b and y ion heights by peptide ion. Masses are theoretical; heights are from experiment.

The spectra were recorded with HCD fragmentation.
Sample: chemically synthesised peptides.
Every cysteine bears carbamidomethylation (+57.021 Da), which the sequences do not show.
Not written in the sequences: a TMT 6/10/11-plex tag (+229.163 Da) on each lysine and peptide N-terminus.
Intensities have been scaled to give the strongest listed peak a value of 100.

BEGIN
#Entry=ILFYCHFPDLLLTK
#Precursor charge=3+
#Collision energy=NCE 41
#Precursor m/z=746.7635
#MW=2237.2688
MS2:
343.2543, 37 "b1"
376.2757, 41 "y1"
456.3383, 54 "b2"
477.3234, 65 "y2"
532.2834, 9 "b6++"
590.4075, 52 "y3"
603.4067, 100 "b3"
605.8177, 3 "b7++"
703.4915, 21 "y4"
711.8575, 4 "b9++"
766.4701, 76 "b4"
816.5756, 17 "y5"
926.5007, 69 "b5"
931.6025, 7 "y6"
1028.6553, 26 "y7"
1063.5597, 6 "b6"
1175.7238, 2 "y8"
END

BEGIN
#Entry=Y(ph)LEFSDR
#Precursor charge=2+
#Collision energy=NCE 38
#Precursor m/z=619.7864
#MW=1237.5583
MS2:
175.1190, 100 "y1"
290.1459, 8 "y2"
377.1779, 13 "y3"
473.1999, 22 "b1"
524.2463, 25 "y4"
586.2839, 16 "b2"
653.2889, 5 "y5"
715.3265, 44 "b3"
766.3730, 8 "y6"
862.3950, 14 "b4"
949.4269, 4 "b5"
1064.4539, 24 "b6"
END

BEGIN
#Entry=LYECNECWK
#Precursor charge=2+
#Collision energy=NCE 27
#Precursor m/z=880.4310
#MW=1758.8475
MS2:
343.2543, 100 "b1"
376.2757, 67 "y1"
506.3176, 44 "b2"
562.3550, 32 "y2"
635.3602, 61 "b3"
709.3076, 3 "y8++"
722.3857, 40 "y3"
795.3909, 15 "b4"
851.4283, 17 "y4"
909.4338, 15 "b5"
965.4712, 22 "y5"
1038.4763, 27 "b6"
1125.5018, 37 "y6"
1198.5070, 14 "b7"
1254.5444, 25 "y7"
1384.5863, 11 "b8"
1417.6078, 44 "y8"
END